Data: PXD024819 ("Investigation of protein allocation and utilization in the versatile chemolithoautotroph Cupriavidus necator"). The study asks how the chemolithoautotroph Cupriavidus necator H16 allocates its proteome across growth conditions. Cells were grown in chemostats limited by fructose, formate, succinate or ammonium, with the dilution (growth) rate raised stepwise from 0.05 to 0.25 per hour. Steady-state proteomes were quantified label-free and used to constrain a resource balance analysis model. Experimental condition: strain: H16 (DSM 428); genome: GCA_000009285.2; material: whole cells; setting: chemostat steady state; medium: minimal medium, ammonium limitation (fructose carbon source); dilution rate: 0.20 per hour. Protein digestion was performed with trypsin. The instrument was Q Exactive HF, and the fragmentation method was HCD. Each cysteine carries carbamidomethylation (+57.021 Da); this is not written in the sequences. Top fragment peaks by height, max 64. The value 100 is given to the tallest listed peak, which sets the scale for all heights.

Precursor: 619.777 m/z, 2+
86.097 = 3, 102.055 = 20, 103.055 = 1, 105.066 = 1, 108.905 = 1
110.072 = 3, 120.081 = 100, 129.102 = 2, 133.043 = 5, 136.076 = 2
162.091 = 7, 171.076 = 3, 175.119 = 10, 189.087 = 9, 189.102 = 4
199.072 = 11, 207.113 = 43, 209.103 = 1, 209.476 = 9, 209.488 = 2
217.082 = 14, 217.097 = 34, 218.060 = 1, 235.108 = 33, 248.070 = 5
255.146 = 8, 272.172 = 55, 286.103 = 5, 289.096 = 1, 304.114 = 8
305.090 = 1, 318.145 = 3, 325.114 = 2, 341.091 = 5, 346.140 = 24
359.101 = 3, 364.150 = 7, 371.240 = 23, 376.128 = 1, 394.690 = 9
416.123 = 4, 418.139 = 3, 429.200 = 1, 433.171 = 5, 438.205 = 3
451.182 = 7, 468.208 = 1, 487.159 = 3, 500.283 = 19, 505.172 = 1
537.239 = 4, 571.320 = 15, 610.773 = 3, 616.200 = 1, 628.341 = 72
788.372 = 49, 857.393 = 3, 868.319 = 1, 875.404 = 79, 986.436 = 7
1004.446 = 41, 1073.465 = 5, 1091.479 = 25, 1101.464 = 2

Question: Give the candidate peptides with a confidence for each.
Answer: FSESCGAEVPR
Chance of being right: 0.99

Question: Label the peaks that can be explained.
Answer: 102.055: immonium E, 120.081: immonium F, 133.043: immonium C(cam), 175.119: y1, 189.087: internal SE-28, 199.072: internal SE-18, 207.113: a2, 217.082: internal SE, 217.097: b2-18, 218.060: internal CG, 235.108: b2, 248.070: internal SC, 255.146: y2-17, 272.172: y2, 286.103: internal SES-18, 289.096: internal CGA, 304.114: internal SES, 305.090: internal SCG, 346.140: b3-18, 364.150: b3, 371.240: y3, 376.128: internal SCGA, 394.690: y7(2+), 418.139: internal CGAE, 429.200: y8-18(2+), 433.171: b4-18, 438.205: y8(2+), 451.182: b4, 500.283: y4, 537.239: y10-18(2+), 571.320: y5, 610.773: precursor-18(2+), 628.341: y6, 788.372: y7, 857.393: y8-18, 868.319: b8, 875.404: y8, 986.436: y9-18, 1004.446: y9, 1073.465: y10-18, 1091.479: y10

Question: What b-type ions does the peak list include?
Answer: b2, b3, b4 and b8.

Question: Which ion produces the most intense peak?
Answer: The peak at m/z 120.081 belongs to immonium F, i.e. the immonium ion of phenylalanine.

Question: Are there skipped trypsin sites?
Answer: No missed cleavages.

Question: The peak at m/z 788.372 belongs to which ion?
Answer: The ion observed at m/z 788.372 is y7. It represents the last 7 residues (CGAEVPR), charge 1+.